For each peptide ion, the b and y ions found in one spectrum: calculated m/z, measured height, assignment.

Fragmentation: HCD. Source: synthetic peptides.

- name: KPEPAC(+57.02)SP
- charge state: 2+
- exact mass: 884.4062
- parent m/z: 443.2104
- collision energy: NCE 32
116.071 | 999 <y1>; 203.103 | 357 <y2>; 226.155 | 72 <b2>; 262.147 | 25 <b5(2+)>; 342.163 | 25 <b6(2+)>;
355.198 | 470 <b3>; 452.250 | 101 <b4>; 523.287 | 231 <b5>; 683.318 | 239 <b6>; 770.350 | 350 <b7>

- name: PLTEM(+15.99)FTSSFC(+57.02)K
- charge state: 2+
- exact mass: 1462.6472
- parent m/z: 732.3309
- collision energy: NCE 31
147.113 | 620 <y1>; 211.144 | 999 <b2>; 307.143 | 639 <y2>; 312.192 | 380 <b3>; 441.234 | 240 <b4>;
454.212 | 318 <y3>; 541.244 | 232 <y4>; 588.270 | 100 <b5>; 627.263 | 150 <y10(2+)>; 628.276 | 471 <y5>;
729.324 | 414 <y6>; 735.338 | 84 <b6>; 836.386 | 85 <b7>; 876.392 | 497 <y7>; 1023.427 | 342 <y8>;
1152.470 | 264 <y9>; 1253.518 | 734 <y10>; 1366.602 | 174 <y11>

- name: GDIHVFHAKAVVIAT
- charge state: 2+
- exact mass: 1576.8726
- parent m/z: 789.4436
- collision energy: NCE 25
120.066 | 19 <y1>; 191.103 | 29 <y2>; 304.187 | 59 <y3>; 403.255 | 35 <y4>; 423.199 | 131 <b4>;
503.267 | 15 <b9(2+)>; 522.267 | 177 <b5>; 538.785 | 66 <b10(2+)>; 588.320 | 204 <b11(2+)>; 637.854 | 713 <b12(2+)>;
646.877 | 55 <y12(2+)>; 669.336 | 70 <b6>; 694.396 | 999 <b13(2+)>; 703.419 | 140 <y13(2+)>; 729.914 | 983 <b14(2+)>;
806.394 | 46 <b7>; 877.432 | 58 <b8>; 909.552 | 44 <y9>; 1005.526 | 36 <b9>; 1056.620 | 74 <y10>;
1076.564 | 30 <b10>; 1155.688 | 36 <y11>; 1175.632 | 116 <b11>; 1274.700 | 109 <b12>; 1387.784 | 29 <b13>

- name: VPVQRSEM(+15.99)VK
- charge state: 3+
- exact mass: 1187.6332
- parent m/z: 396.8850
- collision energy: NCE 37
147.113 | 999 <y1>; 197.128 | 372 <b2>; 246.181 | 286 <y2>; 393.217 | 76 <y3>; 447.229 | 336 <y7(2+)>;
496.763 | 563 <y8(2+)>; 522.259 | 17 <y4>; 545.290 | 284 <y9(2+)>; 609.291 | 51 <y5>; 765.392 | 89 <y6>;
893.451 | 83 <y7>; 943.467 | 26 <b8>; 992.519 | 43 <y8>

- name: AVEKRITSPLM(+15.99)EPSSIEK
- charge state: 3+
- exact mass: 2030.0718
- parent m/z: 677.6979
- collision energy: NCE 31
147.113 | 317 <y1>; 171.113 | 349 <b2>; 276.155 | 251 <y2>; 292.679 | 23 <b5(2+)>; 300.155 | 38 <b3>;
330.682 | 152 <y6(2+)>; 389.239 | 81 <y3>; 399.745 | 43 <b7(2+)>; 428.250 | 10 <b4>; 443.261 | 128 <b8(2+)>;
468.721 | 60 <y8(2+)>; 476.271 | 90 <y4>; 491.788 | 217 <b9(2+)>; 525.263 | 15 <y9(2+)>; 548.330 | 335 <b10(2+)>;
563.304 | 93 <y5>; 573.789 | 387 <y10(2+)>; 584.352 | 48 <b5>; 617.305 | 53 <y11(2+)>; 621.847 | 162 <b11(2+)>;
660.356 | 999 <y6>; 686.369 | 249 <b12(2+)>; 734.895 | 19 <b13(2+)>; 778.411 | 30 <b14(2+)>; 789.399 | 280 <y7>;
798.483 | 74 <b7>; 802.422 | 42 <y14(2+)>; 821.927 | 56 <b15(2+)>; 866.469 | 116 <y15(2+)>; 878.469 | 24 <b16(2+)>;
885.515 | 197 <b8>; 930.990 | 262 <y16(2+)>; 936.434 | 366 <y8>; 942.990 | 38 <b17(2+)>; 980.525 | 14 <y17(2+)>;
1049.518 | 61 <y9>; 1095.652 | 105 <b10>; 1146.571 | 48 <y10>; 1233.603 | 22 <y11>; 1242.688 | 16 <b11>;
1371.730 | 33 <b12>

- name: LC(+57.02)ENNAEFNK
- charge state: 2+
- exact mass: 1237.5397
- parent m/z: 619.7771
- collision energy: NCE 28
147.113 | 132 <y1>; 261.156 | 288 <y2>; 274.122 | 811 <b2>; 403.165 | 123 <b3>; 408.224 | 353 <y3>;
418.698 | 3 <y7(2+)>; 483.220 | 8 <y8(2+)>; 517.208 | 40 <b4>; 537.267 | 222 <y4>; 563.235 | 770 <y9(2+)>;
608.304 | 183 <y5>; 631.250 | 38 <b5>; 702.288 | 35 <b6>; 722.347 | 141 <y6>; 831.330 | 26 <b7>;
836.390 | 370 <y7>; 965.432 | 999 <y8>; 978.399 | 12 <b8>; 1092.442 | 8 <b9>; 1125.463 | 249 <y9>

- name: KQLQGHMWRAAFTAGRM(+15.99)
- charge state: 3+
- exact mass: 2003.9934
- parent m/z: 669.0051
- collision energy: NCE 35
166.053 | 999 <y1>; 257.161 | 210 <b2>; 276.134 | 30 <y5(2+)>; 370.245 | 138 <b3>; 379.176 | 30 <y3>;
498.756 | 35 <y9(2+)>; 551.261 | 66 <y5>; 583.306 | 66 <b9(2+)>; 591.795 | 84 <y10(2+)>; 657.316 | 154 <y11(2+)>;
692.384 | 50 <b6>; 698.329 | 48 <y6>; 725.845 | 88 <y12(2+)>; 754.356 | 242 <y13(2+)>; 769.366 | 109 <y7>;
778.401 | 260 <b13(2+)>; 818.385 | 261 <y14(2+)>; 823.424 | 54 <b7>; 840.403 | 82 <y8>; 842.430 | 83 <b15(2+)>;
874.927 | 408 <y15(2+)>; 938.957 | 187 <y16(2+)>

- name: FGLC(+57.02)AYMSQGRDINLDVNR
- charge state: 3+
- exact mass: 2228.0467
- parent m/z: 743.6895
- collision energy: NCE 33
175.119 | 104 <y1>; 205.097 | 299 <b2>; 289.162 | 23 <y2>; 318.181 | 121 <b3>; 388.230 | 404 <y3>;
478.212 | 44 <b4>; 503.257 | 55 <y4>; 549.249 | 26 <b5>; 557.802 | 21 <y9(2+)>; 586.313 | 73 <y10(2+)>;
616.341 | 42 <y5>; 650.342 | 61 <y11(2+)>; 693.858 | 290 <y12(2+)>; 730.384 | 71 <y6>; 759.378 | 479 <y13(2+)>;
840.910 | 895 <y14(2+)>; 843.468 | 93 <y7>; 876.428 | 962 <y15(2+)>; 956.444 | 999 <y16(2+)>; 958.495 | 38 <y8>;
1012.986 | 140 <y17(2+)>; 1041.496 | 302 <y18(2+)>

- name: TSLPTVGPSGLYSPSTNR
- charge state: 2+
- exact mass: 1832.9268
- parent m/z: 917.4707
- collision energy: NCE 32
175.119 | 31 <y1>; 189.087 | 38 <b2>; 289.162 | 19 <y2>; 302.171 | 26 <b3>; 390.210 | 11 <y3>;
399.224 | 25 <b4>; 477.242 | 12 <y4>; 500.271 | 15 <b5>; 574.294 | 190 <y5>; 589.794 | 72 <y11(2+)>;
599.340 | 14 <b6>; 618.304 | 75 <y12(2+)>; 656.361 | 9 <b7>; 661.326 | 165 <y6>; 667.839 | 58 <y13(2+)>;
718.362 | 12 <y14(2+)>; 766.889 | 407 <y15(2+)>; 823.431 | 58 <y16(2+)>; 824.390 | 184 <y7>; 937.474 | 48 <y8>;
994.495 | 101 <y9>; 1081.527 | 47 <y10>; 1178.580 | 444 <y11>; 1235.601 | 999 <y12>; 1334.670 | 160 <y13>;
1435.718 | 64 <y14>; 1532.770 | 169 <y15>